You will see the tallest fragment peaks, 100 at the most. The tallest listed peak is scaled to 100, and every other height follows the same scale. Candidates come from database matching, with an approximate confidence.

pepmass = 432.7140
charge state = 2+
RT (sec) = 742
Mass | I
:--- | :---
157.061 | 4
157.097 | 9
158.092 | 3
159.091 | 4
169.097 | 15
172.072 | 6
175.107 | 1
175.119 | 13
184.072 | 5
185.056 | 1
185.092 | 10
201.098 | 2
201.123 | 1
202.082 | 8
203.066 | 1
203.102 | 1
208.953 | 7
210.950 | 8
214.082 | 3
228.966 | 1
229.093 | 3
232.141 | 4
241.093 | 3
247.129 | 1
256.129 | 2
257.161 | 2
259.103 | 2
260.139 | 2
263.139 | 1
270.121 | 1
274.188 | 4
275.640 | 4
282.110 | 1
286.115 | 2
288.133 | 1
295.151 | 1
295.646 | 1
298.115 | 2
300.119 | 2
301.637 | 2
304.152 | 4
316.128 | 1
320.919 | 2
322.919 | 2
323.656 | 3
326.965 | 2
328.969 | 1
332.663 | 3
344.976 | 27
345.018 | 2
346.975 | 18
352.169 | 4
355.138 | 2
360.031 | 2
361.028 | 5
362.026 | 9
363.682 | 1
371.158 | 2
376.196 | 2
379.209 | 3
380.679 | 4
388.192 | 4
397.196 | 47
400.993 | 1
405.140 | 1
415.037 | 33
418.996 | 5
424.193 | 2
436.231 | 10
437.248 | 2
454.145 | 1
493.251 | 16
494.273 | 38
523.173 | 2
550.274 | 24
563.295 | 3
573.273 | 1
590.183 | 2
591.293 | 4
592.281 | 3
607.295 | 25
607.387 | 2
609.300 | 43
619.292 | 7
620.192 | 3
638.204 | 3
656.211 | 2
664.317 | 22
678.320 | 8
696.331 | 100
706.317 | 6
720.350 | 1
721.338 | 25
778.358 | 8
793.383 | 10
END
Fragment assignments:
696.331,y6
397.196,y7(2+)
609.300,y5
494.273,y4
169.097,b2
175.119,y1
793.383,y7
185.092,int. PS
157.097,int. PS-CO
678.320,y6-H2O
388.192,y7-H2O(2+)
274.188,y2
158.092,y1-NH3
257.161,y2-NH3
256.129,b3
437.248,y3
300.119,int. PSN[Deamidated]
371.158,b4
185.056,int. SN[Deamidated]-H2O
203.066,int. SN[Deamidated]
282.110,int. PSN[Deamidated]-H2O
263.139,int. YV
What it could be:
1. APSN[Deamidated]GYVR: 0.99
PTMs: deamidation on N4
Calculated mass: 863.4137 Da
Precursor error: -0.3 ppm
Explained intensity: 45%
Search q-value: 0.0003
Neutral mass: 863.413 Da

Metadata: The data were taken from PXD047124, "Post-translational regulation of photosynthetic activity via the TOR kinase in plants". The sample was sourced from Nicotiana benthamiana. For digestion, trypsin was used. Fragment spectra were generated by HCD and measured on Q Exactive.